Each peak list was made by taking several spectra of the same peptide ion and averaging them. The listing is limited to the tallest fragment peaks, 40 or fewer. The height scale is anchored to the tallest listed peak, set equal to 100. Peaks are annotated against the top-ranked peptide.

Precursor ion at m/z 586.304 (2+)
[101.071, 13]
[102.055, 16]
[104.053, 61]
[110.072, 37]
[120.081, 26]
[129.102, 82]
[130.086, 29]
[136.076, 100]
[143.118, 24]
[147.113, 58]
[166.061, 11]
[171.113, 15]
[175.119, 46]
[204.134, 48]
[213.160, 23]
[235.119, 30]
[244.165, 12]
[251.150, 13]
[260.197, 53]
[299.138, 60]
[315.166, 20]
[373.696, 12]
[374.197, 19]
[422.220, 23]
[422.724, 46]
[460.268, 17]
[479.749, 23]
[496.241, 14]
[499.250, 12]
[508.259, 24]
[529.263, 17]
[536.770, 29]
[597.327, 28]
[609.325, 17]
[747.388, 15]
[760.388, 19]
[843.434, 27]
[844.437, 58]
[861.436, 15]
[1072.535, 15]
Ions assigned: 175.119 y1; 460.268 y3; 597.327 y4; 760.388 y5; 861.436 y6; 479.749 y7(2+); 508.259 y8(2+); 1072.535 y9; 536.770 y9(2+); 499.250 b9(2+); 843.434 y6-H2O; 422.220 y6-H2O(2+); 129.102 a2; 110.072 immonium H; 136.076 immonium Y
Call: VGGPTYHWVR, very high, 99%
PTMs: none
Molecular formula: C55H78N16O13
Backbone bonds with an ion: 8 of 9
Protein: Lysophospholipase L2 (pldB, P07000)
Position in protein: 233-242
Species: Escherichia coli
Residues the ladder does not order: W8-V9

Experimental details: Taxonomy: Escherichia coli. The fragments were produced by HCD.